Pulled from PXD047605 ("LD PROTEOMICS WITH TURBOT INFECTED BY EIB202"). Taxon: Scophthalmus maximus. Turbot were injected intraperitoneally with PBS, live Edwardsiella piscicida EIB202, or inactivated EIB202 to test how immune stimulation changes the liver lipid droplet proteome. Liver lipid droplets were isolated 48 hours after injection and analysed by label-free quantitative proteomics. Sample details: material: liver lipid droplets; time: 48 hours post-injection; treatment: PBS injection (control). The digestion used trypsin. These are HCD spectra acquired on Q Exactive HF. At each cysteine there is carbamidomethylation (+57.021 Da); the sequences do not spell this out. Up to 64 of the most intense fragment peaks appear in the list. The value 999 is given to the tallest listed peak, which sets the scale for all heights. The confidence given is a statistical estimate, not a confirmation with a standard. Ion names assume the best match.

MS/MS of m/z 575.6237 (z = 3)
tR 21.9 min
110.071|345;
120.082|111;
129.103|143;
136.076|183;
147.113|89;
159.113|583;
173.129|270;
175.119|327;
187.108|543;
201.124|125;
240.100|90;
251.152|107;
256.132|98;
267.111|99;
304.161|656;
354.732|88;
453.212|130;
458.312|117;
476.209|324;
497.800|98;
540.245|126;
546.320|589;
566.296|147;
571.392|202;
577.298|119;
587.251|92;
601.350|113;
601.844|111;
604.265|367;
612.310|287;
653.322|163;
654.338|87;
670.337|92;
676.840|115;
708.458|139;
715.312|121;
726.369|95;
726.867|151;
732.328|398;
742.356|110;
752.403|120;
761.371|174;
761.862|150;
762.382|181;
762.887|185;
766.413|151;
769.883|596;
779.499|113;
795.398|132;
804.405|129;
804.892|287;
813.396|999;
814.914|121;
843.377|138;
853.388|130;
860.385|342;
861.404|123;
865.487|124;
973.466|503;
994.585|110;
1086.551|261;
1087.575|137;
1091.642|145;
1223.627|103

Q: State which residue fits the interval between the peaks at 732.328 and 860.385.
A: Gap of 128.057 observed, consistent with residue mass 128.059 for glutamine (Q).

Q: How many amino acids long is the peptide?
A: Residue count: 15.

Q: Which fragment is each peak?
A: y1 +R (175.119) | y2 +E (304.161) | y4 +GD (476.209) | y5 +Q (604.265) | y6 +Q (732.328) | y7 +Q (860.385) | y8 +L (973.466) | y9 +L (1086.551) | y10 +H (1223.627) | y10^2 (612.310) | y11^2 +E (676.840) | y12^2 +V (726.369) | y13^2 +S (769.883) | y14^2 +S (813.396) | b2 +VS (187.108) | b7 (752.403) | b8 +L (865.487) | y5-NH3 (587.251) | y6-NH3 (715.312) | y13-NH3^2 (761.371) | y14-H2O^2 (804.405) | y14-NH3^2 (804.892) | b3-H2O (256.132) | a2 (159.113) | internal-HL (251.152) | internal-EH (267.111) | internal-SVEH (453.212) | H immonium (110.071) | y12^2+i (726.867)

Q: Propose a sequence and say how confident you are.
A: VSSVEHLLQQQGDER
Reliability: almost certain

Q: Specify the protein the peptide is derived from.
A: Copper-transporting ATPase 2 (SMAX5B_006968, A0A2U9AWK0), residues 1361 to 1375 (shared; other genes: 5).

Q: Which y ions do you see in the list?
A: y1, y2, y4, y5, y6, y7, y8, y9, y10, y11, y12, y13 and y14.